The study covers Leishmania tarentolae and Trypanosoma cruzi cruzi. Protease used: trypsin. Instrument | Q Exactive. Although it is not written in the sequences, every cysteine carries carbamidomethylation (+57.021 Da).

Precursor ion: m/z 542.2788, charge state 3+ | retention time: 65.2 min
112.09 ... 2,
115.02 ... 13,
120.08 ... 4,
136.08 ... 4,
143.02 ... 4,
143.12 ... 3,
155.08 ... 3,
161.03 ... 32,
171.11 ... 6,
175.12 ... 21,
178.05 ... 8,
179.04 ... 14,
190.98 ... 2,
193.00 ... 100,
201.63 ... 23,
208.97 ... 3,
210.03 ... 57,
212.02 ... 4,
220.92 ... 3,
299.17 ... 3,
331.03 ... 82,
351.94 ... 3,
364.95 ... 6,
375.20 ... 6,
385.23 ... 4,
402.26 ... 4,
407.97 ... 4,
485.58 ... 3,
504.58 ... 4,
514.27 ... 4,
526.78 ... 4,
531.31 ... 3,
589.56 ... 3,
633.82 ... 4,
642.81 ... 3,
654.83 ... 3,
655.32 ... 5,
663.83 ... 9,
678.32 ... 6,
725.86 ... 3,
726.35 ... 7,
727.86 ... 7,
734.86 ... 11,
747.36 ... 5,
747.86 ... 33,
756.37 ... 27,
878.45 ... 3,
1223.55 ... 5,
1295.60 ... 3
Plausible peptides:
1) LGQYEREAFEARR, near certain, 99%
Mods: none | Elemental formula: C70H109N23O22 | Error: +1.7 ppm | Explained intensity: 34% | Cleavages seen: 8 of 12 | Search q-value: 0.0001 | Stretches of unproven order: Y4-R6, A8-F9, A11-R12
Explained peaks: {"112.09": "imm. R-NH3", "120.08": "imm. F", "136.08": "imm. Y", "143.12": "a2", "171.11": "b2", "175.12": "y1", "201.63": "y3^2", "299.17": "b3", "375.20": "y6^2", "385.23": "y3-NH3", "402.26": "y3", "485.58": "y11^3", "504.58": "y12^3", "514.27": "y4-NH3", "531.31": "y4", "654.83": "y10-H2O^2", "655.32": "y10-NH3^2", "663.83": "y10^2", "725.86": "b12^2", "727.86": "y11^2", "747.36": "b6", "747.86": "y12-NH3^2", "756.37": "y12^2", "878.45": "y7", "1223.55": "b10"}